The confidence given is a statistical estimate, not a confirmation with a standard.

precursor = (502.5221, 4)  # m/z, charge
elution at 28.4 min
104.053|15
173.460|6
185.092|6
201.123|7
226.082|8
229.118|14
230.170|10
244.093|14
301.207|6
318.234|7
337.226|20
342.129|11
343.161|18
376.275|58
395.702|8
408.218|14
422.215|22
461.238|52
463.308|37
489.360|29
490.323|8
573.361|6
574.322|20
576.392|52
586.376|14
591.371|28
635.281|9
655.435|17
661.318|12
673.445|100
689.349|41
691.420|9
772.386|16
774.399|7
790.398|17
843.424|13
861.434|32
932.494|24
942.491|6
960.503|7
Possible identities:
1. [TMT6plex]-AC[Carbamidomethyl]LDTAVENMPSLK[TMT6plex]: 99%
PTMs: a TMT 6/10/11-plex tag on the N-terminus, carbamidomethylation on C2 and a TMT 6/10/11-plex tag on K14 | Calculated mass: 2006.0582 Da | Backbone bonds with an ion: 11 of 13 | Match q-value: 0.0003 | Precursor neutral mass: 2006.059 Da | Order not fixed by the main ion series: E8-M10
Peak assignments:
- 673.445: y4
- 376.275: y1
- 461.238: b2
- 576.392: y3
- 689.349: b4
- 861.434: b6
- 489.360: y2
- 337.226: y4++
- 574.322: b3
- 343.161: internal-VEN
- 790.398: b5
- 655.435: y4-H2O
- 772.386: b5-H2O
- 104.053: Imm-M
- 229.118: internal-LD
- 244.093: internal-EN
- 843.424: b6-H2O
- 230.170: tag ion
- 226.082: internal-EN-H2O
- 960.503: b7
- 201.123: internal-SL
- 942.491: b7-H2O
- 301.207: b1
- 185.092: internal-PS

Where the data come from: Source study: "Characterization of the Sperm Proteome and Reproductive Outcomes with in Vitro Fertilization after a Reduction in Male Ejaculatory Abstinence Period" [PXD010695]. Organism(s): Homo sapiens. Sample conditions: material: sperm from semen; clinical group: normal. Digestion of the proteins employed trypsin. MS instrument: Orbitrap Fusion | fragmentation: HCD.